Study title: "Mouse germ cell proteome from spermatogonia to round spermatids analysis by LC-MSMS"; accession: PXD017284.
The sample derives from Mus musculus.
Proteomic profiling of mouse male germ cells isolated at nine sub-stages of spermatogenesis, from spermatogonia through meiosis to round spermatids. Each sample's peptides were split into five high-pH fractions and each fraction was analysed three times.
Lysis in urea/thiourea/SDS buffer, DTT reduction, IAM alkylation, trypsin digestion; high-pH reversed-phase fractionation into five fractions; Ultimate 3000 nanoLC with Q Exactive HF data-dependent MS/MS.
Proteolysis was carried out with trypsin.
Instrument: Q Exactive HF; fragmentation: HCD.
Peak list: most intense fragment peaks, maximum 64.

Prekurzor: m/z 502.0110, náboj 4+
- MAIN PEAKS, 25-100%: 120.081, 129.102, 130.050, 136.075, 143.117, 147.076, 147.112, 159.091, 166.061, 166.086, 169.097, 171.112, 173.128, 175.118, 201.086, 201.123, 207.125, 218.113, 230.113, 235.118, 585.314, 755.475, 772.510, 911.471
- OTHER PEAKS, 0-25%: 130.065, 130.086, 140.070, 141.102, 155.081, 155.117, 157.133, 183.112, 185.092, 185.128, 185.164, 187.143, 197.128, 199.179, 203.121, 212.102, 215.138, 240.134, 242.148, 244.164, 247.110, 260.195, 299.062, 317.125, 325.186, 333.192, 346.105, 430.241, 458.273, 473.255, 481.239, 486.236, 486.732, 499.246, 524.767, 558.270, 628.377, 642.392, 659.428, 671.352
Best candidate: QTLSSIVMPHPASAPFGHK
Estimated probability: 90%
Monoisotopic mass: 2004.0251 Da; Error: -5.1 ppm; Share of listed intensity explained: 24%; Bond coverage: 5 of 18; Protein's organism: Mus musculus
Assigned peaks:
120.081 → immonium F
911.471 → y9
129.102 → y1-H2O
147.112 → y1
230.113 → b2
585.314 → y5
130.086 → y1-NH3
499.246 → b5-H2O
212.102 → b2-H2O
524.767 → y10++
325.186 → b3-H2O